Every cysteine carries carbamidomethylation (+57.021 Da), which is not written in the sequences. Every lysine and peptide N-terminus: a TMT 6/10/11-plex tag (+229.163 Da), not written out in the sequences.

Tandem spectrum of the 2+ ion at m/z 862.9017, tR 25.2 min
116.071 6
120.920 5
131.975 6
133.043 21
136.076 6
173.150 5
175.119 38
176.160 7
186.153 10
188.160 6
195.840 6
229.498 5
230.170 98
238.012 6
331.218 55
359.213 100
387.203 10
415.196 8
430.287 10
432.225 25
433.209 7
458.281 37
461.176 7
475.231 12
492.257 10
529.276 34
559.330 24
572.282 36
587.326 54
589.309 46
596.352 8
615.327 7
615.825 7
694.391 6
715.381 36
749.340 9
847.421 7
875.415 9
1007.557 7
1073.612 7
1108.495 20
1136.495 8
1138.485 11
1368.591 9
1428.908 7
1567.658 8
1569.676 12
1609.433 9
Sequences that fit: {"EVEQCTCPPGYR": "firm"}
Elemental formula: C69[13C]4H114N19[15N]O24S2
Monoisotopic mass: 1723.7861 Da
Source protein: Basement membrane-specific heparan sulfate proteoglycan core protein (Hspg2, Q05793)
Location: 1122-1133
Protein's organism: Mus musculus
Neutral mass: 1723.789 Da
Order not fixed by the main ion series: P9-Y11
Interpreted peaks:
| m/z | ion |
|---|---|
| 133.043 | Imm-C(cam) |
| 136.076 | Imm-Y |
| 175.119 | y1 |
| 230.170 | whole tag |
| 331.218 | a1 |
| 359.213 | b1 |
| 415.196 | PPGY internal |
| 430.287 | a2 |
| 458.281 | b2 |
| 475.231 | y4-17 |
| 492.257 | y4 |
| 559.330 | a3 |
| 572.282 | y5-17 |
| 587.326 | b3 |
| 589.309 | y5 |
| 715.381 | b4 |
| 749.340 | y6 |
| 847.421 | a5 |
| 875.415 | b5 |
| 1108.495 | a7 |
| 1136.495 | b7 |
| 1138.485 | y9 |

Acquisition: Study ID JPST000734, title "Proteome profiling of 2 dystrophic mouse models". The sample was taken from Mus musculus. The sample: strain: C57BL/6 background; material: tibialis anterior muscle; health: mixed: healthy and Duchenne muscular dystrophy models; time: 80 weeks of age; multiplexed genotypes: wild type, mdx, mdx52 (3 mice each); fraction: IEF fraction 44. Enzyme: trypsin. How were the spectra acquired? On Q Exactive, using HCD.